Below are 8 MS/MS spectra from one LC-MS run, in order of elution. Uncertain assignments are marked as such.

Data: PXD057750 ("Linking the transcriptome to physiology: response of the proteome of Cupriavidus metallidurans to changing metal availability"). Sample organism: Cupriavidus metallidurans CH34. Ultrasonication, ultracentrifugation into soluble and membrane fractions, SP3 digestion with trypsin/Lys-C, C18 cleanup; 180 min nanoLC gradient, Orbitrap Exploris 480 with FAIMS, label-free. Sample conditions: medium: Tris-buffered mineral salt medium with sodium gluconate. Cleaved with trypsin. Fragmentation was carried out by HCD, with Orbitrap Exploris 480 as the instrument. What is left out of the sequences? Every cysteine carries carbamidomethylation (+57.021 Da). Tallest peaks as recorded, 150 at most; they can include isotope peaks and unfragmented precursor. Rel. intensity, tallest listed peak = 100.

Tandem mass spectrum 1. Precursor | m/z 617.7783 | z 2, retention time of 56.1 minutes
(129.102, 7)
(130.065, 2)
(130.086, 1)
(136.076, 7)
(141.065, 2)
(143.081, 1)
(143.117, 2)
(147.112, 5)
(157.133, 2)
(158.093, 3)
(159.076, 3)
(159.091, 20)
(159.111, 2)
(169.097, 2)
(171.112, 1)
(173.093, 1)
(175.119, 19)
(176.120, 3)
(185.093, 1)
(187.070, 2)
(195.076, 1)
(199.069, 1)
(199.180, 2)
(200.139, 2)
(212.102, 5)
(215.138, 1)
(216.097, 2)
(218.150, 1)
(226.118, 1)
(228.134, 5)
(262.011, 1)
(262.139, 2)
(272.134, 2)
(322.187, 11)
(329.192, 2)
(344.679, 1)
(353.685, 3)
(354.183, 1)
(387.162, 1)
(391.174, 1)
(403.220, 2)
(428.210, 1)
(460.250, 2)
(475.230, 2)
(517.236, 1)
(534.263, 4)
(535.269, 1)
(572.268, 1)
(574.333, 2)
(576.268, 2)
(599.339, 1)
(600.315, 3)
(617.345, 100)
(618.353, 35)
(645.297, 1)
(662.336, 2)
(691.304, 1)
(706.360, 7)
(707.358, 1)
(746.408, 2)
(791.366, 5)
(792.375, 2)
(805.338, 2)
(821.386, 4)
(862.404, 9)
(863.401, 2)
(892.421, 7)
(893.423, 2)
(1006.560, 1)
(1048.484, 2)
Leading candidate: GEWAEQPDFR
Estimated confidence: near certain, 99%
Bonds covered: 6 of 9
Interpreted peaks: 158.093 (y1-NH3), 159.076 (a2), 159.091 (imm. W), 175.119 (y1), 176.120 (y1 iso1), 187.070 (b2), 226.118 (int. QP), 322.187 (y2), 387.162 (int. EWA), 517.236 (y4-NH3), 534.263 (y4), 535.269 (y4 iso1), 645.297 (y5-NH3), 791.366 (y6), 792.375 (y6 iso1), 862.404 (y7), 863.401 (y7 iso1), 1048.484 (y8)

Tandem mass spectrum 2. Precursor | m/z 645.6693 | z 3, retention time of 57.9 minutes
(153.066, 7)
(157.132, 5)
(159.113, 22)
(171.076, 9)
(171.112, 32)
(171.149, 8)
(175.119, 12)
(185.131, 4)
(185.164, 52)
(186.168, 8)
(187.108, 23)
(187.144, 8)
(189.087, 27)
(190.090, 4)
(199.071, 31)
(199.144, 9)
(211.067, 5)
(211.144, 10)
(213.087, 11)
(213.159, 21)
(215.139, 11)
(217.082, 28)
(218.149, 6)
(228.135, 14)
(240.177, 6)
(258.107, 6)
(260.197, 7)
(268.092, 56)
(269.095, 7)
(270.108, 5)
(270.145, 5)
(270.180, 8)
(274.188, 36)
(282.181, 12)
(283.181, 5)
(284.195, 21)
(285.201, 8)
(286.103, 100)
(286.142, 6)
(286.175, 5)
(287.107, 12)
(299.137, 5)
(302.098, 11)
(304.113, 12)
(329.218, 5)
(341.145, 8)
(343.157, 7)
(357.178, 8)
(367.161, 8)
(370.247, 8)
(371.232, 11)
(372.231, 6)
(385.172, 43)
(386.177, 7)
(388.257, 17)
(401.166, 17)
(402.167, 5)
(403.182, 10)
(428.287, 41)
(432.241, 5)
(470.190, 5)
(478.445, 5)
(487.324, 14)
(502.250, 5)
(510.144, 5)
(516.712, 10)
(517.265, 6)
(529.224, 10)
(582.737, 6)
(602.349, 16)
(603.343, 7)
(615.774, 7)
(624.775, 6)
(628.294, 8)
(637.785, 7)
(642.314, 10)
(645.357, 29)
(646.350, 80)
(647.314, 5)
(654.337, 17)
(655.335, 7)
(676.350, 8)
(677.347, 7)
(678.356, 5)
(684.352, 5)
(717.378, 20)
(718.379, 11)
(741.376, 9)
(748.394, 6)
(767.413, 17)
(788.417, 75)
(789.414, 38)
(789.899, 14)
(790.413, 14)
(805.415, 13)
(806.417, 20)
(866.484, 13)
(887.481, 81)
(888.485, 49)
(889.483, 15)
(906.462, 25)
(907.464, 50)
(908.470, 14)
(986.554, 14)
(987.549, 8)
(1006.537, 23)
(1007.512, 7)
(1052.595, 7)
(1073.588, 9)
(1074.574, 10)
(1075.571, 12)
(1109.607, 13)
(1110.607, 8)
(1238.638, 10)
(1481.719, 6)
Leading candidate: LVGSPDGAEGSVVIHQDVR
Estimated confidence: near certain, 99%
Bonds covered: 13 of 18
Interpreted peaks: 175.119 (y1), 185.164 (a2), 186.168 (a2 iso1), 213.159 (b2), 270.180 (b3), 274.188 (y2), 517.265 (y4), 654.337 (y5), 655.335 (y5 iso1), 741.376 (y14++), 767.413 (y6), 789.899 (y15++), 866.484 (y7), 1052.595 (y9), 1109.607 (y10), 1110.607 (y10 iso1), 1238.638 (y11), 1481.719 (y14)

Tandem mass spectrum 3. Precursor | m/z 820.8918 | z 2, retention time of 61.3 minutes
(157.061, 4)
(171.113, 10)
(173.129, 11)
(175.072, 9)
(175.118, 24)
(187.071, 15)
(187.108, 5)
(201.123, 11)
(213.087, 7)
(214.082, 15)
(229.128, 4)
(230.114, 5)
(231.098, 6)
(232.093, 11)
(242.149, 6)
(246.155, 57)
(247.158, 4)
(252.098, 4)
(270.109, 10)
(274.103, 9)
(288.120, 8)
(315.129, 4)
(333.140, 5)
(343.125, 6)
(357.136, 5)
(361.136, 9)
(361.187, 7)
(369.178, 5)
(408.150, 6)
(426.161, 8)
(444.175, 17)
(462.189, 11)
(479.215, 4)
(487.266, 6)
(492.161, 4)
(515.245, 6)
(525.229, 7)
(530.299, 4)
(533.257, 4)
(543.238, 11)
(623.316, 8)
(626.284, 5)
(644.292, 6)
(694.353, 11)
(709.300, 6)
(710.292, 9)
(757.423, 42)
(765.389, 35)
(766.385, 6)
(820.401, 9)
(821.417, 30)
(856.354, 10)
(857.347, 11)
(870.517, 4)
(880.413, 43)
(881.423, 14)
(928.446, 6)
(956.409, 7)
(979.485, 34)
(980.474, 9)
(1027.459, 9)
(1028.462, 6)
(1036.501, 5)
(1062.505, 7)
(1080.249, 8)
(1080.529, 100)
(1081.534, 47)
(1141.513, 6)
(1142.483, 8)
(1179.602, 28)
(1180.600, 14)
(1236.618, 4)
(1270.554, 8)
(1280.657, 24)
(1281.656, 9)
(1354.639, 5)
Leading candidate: SSGETVTVDAAYVDAR
Estimated confidence: near certain, 99%
Bonds covered: 13 of 15
Interpreted peaks: 157.061 (b2-H2O), 173.129 (int. TV-CO), 175.072 (b2), 175.118 (y1), 187.071 (int. GE), 201.123 (int. TV), 213.087 (int. ET-H2O), 214.082 (b3-H2O), 229.128 (y2-NH3), 231.098 (int. ET), 232.093 (b3), 246.155 (y2), 247.158 (y2 iso1), 270.109 (int. GET-H2O), 274.103 (int. SGE), 288.120 (int. GET), 333.140 (a4), 343.125 (b4-H2O), 361.136 (b4), 361.187 (y3), 444.175 (b5-H2O), 462.189 (b5), 543.238 (b6-H2O), 623.316 (y5), 644.292 (b7-H2O), 694.353 (y6), 765.389 (y7), 880.413 (y8), 881.423 (y8 iso1), 979.485 (y9), 1080.529 (y10), 1081.534 (y10 iso1), 1179.602 (y11), 1180.600 (y11 iso1), 1280.657 (y12), 1281.656 (y12 iso1)

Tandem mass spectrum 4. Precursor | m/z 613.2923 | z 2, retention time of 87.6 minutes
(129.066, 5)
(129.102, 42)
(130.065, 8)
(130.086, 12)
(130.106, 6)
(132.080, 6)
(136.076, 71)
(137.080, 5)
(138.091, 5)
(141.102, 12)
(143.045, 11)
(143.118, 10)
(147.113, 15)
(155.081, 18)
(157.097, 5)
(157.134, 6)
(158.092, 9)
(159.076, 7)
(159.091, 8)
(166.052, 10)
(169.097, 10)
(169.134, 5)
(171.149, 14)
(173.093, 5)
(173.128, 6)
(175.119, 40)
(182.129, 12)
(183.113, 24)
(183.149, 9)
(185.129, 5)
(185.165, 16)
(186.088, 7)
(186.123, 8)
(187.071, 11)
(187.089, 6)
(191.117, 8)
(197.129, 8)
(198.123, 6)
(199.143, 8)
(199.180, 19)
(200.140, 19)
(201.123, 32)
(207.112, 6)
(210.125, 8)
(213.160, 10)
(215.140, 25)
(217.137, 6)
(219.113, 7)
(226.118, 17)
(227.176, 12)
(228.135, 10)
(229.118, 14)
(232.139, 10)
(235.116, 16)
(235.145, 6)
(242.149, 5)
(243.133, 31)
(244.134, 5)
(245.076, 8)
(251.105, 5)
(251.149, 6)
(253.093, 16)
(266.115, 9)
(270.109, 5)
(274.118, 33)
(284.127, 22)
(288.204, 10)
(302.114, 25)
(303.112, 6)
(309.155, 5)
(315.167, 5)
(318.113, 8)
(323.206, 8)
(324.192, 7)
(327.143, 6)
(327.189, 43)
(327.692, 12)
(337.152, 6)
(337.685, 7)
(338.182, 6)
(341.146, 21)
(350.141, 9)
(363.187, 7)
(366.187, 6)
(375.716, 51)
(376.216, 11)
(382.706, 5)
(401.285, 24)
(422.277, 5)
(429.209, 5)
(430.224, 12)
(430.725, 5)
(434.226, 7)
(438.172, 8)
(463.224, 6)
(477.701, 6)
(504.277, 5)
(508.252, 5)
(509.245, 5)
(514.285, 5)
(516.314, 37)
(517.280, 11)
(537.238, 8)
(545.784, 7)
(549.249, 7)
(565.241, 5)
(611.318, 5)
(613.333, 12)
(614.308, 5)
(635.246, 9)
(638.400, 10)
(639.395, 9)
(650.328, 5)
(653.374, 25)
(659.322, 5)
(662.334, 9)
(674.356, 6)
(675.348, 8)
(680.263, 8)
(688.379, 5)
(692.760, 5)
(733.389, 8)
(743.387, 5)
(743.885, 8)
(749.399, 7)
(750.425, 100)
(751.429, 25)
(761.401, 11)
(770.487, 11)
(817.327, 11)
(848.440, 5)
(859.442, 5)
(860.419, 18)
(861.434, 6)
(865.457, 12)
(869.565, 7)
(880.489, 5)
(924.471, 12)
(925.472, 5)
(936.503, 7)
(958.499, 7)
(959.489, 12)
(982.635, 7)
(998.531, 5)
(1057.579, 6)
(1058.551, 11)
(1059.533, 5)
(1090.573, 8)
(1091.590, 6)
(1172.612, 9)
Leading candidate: DWYVIDATDK
Estimated confidence: very likely, 90%
Bonds covered: 7 of 9
Interpreted peaks: 129.102 (y1-H2O), 130.086 (y1-NH3), 130.106 (y1-H2O iso1), 136.076 (imm. Y), 137.080 (imm. Y iso1), 147.113 (y1), 159.091 (imm. W), 274.118 (a2), 302.114 (b2), 363.187 (y3), 434.226 (y4), 549.249 (y5), 659.322 (b5-H2O), 662.334 (y6), 743.387 (y7-H2O), 761.401 (y7), 924.471 (y8), 925.472 (y8 iso1)
Likely also present: QVLVHDGQVVNKGEMIVEGPADPHDILR (5+, m/z 613.92): 175.119 (y1), 228.135 (b2), 288.204 (y2), 401.285 (y3), 516.314 (y4), 653.374 (y5), 750.425 (y6), 865.457 (y7)

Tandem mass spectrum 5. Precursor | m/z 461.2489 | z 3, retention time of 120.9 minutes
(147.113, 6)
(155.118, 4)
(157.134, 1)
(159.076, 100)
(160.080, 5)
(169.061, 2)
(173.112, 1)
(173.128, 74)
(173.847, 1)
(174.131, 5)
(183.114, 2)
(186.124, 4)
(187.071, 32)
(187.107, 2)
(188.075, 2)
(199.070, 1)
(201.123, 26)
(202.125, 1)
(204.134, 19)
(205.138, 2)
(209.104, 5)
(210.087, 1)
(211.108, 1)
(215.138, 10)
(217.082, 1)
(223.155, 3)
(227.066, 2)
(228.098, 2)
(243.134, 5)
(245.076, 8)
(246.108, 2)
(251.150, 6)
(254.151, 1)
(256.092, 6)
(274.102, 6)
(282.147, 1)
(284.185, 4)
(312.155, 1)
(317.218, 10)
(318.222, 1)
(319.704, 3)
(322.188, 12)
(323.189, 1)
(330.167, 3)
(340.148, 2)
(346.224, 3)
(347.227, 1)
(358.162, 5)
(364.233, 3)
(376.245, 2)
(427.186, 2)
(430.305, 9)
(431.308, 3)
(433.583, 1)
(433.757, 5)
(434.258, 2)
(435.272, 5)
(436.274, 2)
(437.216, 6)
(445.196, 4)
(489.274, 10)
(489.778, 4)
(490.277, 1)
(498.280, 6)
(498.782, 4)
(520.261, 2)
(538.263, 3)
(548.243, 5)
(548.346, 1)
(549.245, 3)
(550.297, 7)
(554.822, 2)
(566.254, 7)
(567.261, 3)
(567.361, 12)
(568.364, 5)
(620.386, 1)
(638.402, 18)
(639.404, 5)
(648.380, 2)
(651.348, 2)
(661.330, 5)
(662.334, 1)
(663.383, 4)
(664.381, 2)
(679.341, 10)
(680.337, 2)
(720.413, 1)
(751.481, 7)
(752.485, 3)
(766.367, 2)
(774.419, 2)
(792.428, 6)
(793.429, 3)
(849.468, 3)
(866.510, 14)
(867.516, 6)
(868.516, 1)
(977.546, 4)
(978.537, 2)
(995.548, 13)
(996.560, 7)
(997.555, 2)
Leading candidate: DASLEDIAHLLGK
Estimated confidence: near certain, 99%
Bonds covered: 11 of 12
Interpreted peaks: 147.113 (y1), 159.076 (a2), 160.080 (a2 iso1), 169.061 (b2-H2O), 173.128 (int. SL-CO), 174.131 (int. SL-CO iso1), 183.114 (int. SL-H2O), 186.124 (y2-H2O), 187.071 (b2), 187.107 (y2-NH3), 188.075 (b2 iso1), 201.123 (int. SL), 202.125 (int. SL iso1), 204.134 (y2), 205.138 (y2 iso1), 209.104 (int. AH), 215.138 (int. LE-CO), 217.082 (int. ED-CO), 223.155 (int. HL-CO), 227.066 (int. ED-H2O), 243.134 (int. LE), 245.076 (int. ED), 246.108 (a3), 251.150 (int. HL), 256.092 (b3-H2O), 274.102 (b3), 284.185 (y5++), 312.155 (int. SLE-H2O), 317.218 (y3), 318.222 (y3 iso1), 319.704 (y6++), 322.188 (int. IAH), 323.189 (int. IAH iso1), 330.167 (int. SLE), 340.148 (int. LED-H2O), 358.162 (int. LED), 364.233 (int. HLL), 376.245 (y7++), 430.305 (y4), 431.308 (y4 iso1), 433.757 (y8++), 434.258 (y8++ iso1), 435.272 (int. IAHL), 436.274 (int. IAHL iso1), 437.216 (int. DIAH), 445.196 (int. SLED), 489.274 (y9-H2O++), 489.778 (y9-H2O++ iso1), 490.277 (y9-H2O++ iso2), 498.280 (y9++), 498.782 (y9++ iso1), 554.822 (y10++), 567.361 (y5), 568.364 (y5 iso1), 638.402 (y6), 639.404 (y6 iso1), 751.481 (y7), 752.485 (y7 iso1), 866.510 (y8), 867.516 (y8 iso1), 868.516 (y8 iso2), 977.546 (y9-H2O), 995.548 (y9), 996.560 (y9 iso1), 997.555 (y9 iso2)

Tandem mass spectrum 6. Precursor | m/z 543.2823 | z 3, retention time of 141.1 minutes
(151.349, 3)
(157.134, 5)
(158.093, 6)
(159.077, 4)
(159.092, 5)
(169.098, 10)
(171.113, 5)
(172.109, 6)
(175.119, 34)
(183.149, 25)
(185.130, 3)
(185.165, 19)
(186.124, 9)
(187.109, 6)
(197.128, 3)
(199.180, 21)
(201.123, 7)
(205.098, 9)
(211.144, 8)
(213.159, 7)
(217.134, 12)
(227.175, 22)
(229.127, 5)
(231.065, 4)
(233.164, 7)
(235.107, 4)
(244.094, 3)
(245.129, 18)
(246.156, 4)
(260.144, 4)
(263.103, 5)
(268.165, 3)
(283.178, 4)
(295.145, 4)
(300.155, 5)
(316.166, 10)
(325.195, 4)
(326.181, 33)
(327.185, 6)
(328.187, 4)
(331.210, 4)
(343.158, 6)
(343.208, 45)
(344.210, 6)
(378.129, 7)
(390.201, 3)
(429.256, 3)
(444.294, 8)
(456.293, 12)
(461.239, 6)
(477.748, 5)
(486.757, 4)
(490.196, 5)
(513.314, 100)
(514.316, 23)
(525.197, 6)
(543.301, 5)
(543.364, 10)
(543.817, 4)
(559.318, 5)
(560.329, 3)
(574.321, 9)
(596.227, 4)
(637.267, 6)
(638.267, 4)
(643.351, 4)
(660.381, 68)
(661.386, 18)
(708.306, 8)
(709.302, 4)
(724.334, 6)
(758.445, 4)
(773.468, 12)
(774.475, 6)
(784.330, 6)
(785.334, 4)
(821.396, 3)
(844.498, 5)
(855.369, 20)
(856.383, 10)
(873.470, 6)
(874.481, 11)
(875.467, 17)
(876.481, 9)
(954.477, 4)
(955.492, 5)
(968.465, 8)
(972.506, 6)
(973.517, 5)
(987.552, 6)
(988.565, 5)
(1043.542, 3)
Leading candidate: MKDDFFALFGLPAR
Estimated confidence: near certain, 99%
Bonds covered: 11 of 13
Interpreted peaks: 157.134 (int. AL-CO), 158.093 (y1-NH3), 169.098 (int. PA), 171.113 (int. GL), 172.109 (y3++), 175.119 (y1), 183.149 (int. LP-CO), 185.130 (int. AL), 205.098 (int. FG), 211.144 (int. LP), 229.127 (y2-NH3), 235.107 (int. DF-CO), 246.156 (y2), 260.144 (b2), 263.103 (int. DF), 268.165 (int. GLP), 295.145 (int. FF), 326.181 (y3-NH3), 327.185 (y3-NH3 iso1), 343.208 (y3), 344.210 (y3 iso1), 378.129 (int. DDF), 456.293 (y4), 490.196 (b4), 513.314 (y5), 514.316 (y5 iso1), 525.197 (int. DDFF), 637.267 (b5), 638.267 (b5 iso1), 643.351 (y6-NH3), 660.381 (y6), 661.386 (y6 iso1), 773.468 (y7), 774.475 (y7 iso1), 784.330 (b6), 785.334 (b6 iso1), 844.498 (y8), 855.369 (b7), 968.465 (b8)
Likely also present: LIIPFAPGGTTDIVGR (3+, m/z 542.98): 227.175 (b2), 331.210 (y3), 444.294 (y4), 559.318 (y5), 972.506 (y10)

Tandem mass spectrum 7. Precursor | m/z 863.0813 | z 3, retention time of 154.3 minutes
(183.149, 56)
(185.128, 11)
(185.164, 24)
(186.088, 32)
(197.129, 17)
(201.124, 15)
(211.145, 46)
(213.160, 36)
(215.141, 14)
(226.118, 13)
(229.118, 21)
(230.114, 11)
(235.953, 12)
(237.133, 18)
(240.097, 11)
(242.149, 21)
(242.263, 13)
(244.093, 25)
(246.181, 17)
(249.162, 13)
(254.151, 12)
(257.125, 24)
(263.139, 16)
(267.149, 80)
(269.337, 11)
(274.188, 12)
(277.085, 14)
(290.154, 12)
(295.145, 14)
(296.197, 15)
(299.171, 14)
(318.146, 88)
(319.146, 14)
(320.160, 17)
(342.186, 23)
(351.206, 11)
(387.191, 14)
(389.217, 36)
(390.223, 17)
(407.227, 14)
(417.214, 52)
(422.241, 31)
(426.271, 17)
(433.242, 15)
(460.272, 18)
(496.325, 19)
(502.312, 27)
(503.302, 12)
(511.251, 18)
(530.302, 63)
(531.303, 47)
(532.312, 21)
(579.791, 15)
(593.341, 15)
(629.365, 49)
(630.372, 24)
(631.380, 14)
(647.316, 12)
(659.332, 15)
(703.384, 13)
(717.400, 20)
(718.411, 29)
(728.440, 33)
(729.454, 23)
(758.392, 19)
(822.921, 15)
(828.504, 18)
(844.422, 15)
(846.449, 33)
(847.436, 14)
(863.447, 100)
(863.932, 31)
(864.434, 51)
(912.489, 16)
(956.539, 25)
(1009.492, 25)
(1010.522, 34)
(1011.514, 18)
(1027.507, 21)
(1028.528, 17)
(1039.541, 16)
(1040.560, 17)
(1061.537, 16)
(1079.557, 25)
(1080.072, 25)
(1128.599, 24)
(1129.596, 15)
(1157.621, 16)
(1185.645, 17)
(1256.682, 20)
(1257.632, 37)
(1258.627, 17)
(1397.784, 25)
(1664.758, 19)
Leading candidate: FFPGYVLVEMEM(+15.99)TDETWHLVK
Estimated confidence: toss-up, 50%
Lower-ranked matches: FFPGYVLVEM(+15.99)EMTDETWHLVK, toss-up, 40%
The peaks do not settle the modification site.
Interpreted peaks (first sequence): 246.181 (y2), 267.149 (a2), 295.145 (b2), 496.325 (y4), 912.489 (y7), 1009.492 (y8-H2O), 1027.507 (y8), 1664.758 (y13)
Likely also present: VPPHVVVVLDEAYNEYLDAGQQYESVAWVR (4+, m/z 862.18): 197.129 (b2), 274.188 (y2), 531.303 (y4), 630.372 (y5), 717.400 (y6), 846.449 (y7)

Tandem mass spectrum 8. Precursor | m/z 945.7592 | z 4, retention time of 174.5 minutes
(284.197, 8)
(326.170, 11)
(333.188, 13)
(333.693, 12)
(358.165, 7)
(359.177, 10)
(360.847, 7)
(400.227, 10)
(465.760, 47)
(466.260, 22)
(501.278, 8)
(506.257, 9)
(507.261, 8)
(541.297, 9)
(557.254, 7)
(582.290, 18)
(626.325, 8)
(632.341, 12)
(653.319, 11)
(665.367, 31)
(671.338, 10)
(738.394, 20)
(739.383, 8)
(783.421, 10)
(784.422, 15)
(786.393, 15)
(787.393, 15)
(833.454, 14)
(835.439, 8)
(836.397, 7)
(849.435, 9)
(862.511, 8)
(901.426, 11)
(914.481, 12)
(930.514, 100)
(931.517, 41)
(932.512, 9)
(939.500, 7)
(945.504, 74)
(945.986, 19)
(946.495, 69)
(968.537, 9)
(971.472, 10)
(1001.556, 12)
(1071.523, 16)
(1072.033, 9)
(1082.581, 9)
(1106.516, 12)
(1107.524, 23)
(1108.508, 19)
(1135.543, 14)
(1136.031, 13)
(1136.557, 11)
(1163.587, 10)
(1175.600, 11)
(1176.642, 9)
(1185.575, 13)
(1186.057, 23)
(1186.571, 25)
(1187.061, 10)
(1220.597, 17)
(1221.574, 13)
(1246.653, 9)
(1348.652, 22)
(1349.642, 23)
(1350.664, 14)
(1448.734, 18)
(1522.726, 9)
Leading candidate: ALSAGVDAVIAAILDWTATLPLDGAQASSAPPAPPAPQR
Estimated confidence: very likely, 90%
Bonds covered: 10 of 38
Interpreted peaks: 284.197 (int. AVI), 326.170 (int. PLD), 333.188 (y6++), 400.227 (y3), 465.760 (y9++), 466.260 (y9++ iso1), 501.278 (y10++), 582.290 (int. PLDGAQ), 665.367 (y6), 784.422 (b9), 833.454 (y8), 914.481 (y19++), 930.514 (y9), 931.517 (y9 iso1), 968.537 (b11), 1001.556 (y10), 1175.600 (y12), 1246.653 (y13)